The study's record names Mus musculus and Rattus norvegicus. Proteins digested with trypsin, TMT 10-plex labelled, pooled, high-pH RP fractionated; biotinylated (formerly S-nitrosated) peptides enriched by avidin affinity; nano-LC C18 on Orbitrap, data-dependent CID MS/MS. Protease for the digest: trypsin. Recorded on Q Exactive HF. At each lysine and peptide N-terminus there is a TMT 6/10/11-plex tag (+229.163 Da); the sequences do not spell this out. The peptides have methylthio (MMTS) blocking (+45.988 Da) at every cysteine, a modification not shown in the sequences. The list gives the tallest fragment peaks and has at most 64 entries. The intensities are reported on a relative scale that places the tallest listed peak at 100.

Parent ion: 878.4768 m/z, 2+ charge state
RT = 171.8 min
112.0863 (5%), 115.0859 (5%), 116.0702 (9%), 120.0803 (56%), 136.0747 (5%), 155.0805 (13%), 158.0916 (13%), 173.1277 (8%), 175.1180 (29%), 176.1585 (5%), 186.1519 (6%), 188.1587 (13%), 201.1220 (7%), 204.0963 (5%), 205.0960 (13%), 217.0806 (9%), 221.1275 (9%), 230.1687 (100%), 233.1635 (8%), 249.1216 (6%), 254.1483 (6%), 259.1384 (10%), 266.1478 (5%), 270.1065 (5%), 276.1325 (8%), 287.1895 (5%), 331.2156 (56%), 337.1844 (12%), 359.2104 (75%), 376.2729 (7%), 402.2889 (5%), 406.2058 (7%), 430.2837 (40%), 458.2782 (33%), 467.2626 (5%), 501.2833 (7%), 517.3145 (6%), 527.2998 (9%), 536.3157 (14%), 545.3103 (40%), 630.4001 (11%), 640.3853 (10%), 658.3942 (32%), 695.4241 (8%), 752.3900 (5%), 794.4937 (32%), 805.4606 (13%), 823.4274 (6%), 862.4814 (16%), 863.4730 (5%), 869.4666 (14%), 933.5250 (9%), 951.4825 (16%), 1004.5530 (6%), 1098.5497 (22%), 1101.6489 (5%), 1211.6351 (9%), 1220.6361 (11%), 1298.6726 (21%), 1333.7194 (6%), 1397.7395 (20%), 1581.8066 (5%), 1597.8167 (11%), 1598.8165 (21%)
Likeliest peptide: EVSIFGAASELFTR
Confidence: 99%
Modifications: only the fixed ones | Elemental formula: C77[13C]4H127N18[15N]O24 | Monoisotopic mass: 1754.9406 Da | Error: -0.9 ppm | Share of listed intensity explained: 79% | Protein: Hydroxymethylglutaryl-CoA lyase, mitochondrial (Hmgcl, P97519) | Organism: Rattus norvegicus | Neutral mass: 1754.939 Da
Fragment annotation:
cleaved tag	230.17
b1	359.21
a1	331.22
F immonium	120.08
a2	430.28
b3	545.31
b2	458.28
b4	658.39
y1	175.12
y10	1098.55
y12	1298.67
y13	1397.74
y9	951.48
b6	862.48
parent-H2O^2	869.47
y4	536.32
b5	805.46
int. FG	205.10
y1-NH3	158.09
a4	630.40
b10	1220.64
b4-H2O	640.39
y2-NH3	259.14
int. SE	217.08
b3-H2O	527.30
b7	933.53
int. FT-CO	221.13
y11	1211.64
int. SI-CO	173.13
int. FGA	276.13
int. SI	201.12
y3-NH3	406.21
y7	823.43
a3	517.31
int. FT	249.12
b11	1333.72
b8	1004.55
R-NH3 immonium	112.09
y6	752.39